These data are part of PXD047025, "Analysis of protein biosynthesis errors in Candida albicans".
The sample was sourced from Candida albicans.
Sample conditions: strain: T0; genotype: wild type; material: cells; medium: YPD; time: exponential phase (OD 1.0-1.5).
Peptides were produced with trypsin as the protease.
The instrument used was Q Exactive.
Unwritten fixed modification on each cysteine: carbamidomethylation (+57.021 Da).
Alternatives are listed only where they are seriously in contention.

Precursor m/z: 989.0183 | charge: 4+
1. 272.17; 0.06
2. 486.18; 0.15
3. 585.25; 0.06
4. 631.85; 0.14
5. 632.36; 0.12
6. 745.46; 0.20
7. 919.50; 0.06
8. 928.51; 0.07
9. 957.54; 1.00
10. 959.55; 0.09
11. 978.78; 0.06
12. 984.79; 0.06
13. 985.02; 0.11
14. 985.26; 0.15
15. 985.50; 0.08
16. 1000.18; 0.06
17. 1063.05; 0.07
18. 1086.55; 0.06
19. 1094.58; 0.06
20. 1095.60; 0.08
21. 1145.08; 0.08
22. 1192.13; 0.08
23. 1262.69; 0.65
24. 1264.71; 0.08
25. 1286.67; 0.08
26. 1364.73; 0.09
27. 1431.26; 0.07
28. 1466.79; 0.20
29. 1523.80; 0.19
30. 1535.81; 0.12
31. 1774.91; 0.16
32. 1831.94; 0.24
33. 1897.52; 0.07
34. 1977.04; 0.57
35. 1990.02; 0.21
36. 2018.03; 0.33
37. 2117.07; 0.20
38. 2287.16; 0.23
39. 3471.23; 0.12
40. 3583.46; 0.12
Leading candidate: [Acetyl]-ADQEVLVLRGTLEGHNGWVTSLATTPAHPDLLLSGSR 90%
Calculated mass: 3952.0443 Da; Intensity explained: 72%; Backbone bonds with an ion: 13 of 36; Protein match: Small ribosomal subunit protein RACK1 (ASC1, P83774); Position in protein: 2-38; Protein's organism: Candida albicans
What each peak is: 486.18 is b4, 585.25 is b5, 631.85 is y12++, 745.46 is y7, 957.54 is y9, 1094.58 is y10, 1262.69 is y12, 1286.67 is b24-H2O++, 1466.79 is b13, 1523.80 is b14, 1535.81 is y15, 1774.91 is b16, 1831.94 is b17, 1977.04 is p++, 1990.02 is a18, 2018.03 is b18, 2117.07 is b19, 2287.16 is b21-H2O